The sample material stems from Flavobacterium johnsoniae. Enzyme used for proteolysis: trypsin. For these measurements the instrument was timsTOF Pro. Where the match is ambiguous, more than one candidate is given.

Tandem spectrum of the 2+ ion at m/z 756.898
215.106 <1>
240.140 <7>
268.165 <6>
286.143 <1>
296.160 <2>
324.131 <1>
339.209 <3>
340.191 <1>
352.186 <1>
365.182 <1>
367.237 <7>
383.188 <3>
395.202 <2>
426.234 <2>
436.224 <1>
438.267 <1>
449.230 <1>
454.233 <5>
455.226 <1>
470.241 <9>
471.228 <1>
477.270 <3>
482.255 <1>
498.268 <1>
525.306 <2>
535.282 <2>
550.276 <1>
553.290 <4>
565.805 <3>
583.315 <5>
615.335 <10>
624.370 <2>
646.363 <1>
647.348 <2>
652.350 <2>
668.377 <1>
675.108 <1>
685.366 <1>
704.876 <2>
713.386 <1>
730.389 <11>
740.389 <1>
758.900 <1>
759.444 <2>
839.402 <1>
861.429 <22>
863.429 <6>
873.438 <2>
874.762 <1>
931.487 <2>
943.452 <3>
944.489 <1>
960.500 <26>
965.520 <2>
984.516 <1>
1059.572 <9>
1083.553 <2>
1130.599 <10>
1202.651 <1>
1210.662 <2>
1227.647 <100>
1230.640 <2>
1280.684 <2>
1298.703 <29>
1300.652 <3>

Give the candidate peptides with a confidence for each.
DVAPAVVMFLGEHK, 99%

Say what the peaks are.
470.241 (y4), 583.315 (y5), 730.389 (y6), 861.429 (y7), 960.500 (y8), 1059.572 (y9), 1130.599 (y10), 565.805 (y10^2+), 1227.647 (y11), 1298.703 (y12), 215.106 (b2), 286.143 (b3), 383.188 (b4), 454.233 (b5), 553.290 (b6), 395.202 (y3-H2O), 943.452 (y8-NH3), 1280.684 (y12-H2O), 365.182 (b4-H2O), 436.224 (b5-H2O), 535.282 (b6-H2O), 426.234 (a5), 525.306 (a6), 268.165 (VAP internal), 324.131 (GEH internal), 367.237 (PAVV internal)

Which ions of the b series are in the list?
b2, b3, b4, b5 and b6.

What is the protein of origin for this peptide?
Outer membrane protein beta-barrel domain-containing protein (Fjoh_1311, A5FKD0), residues 136 to 149.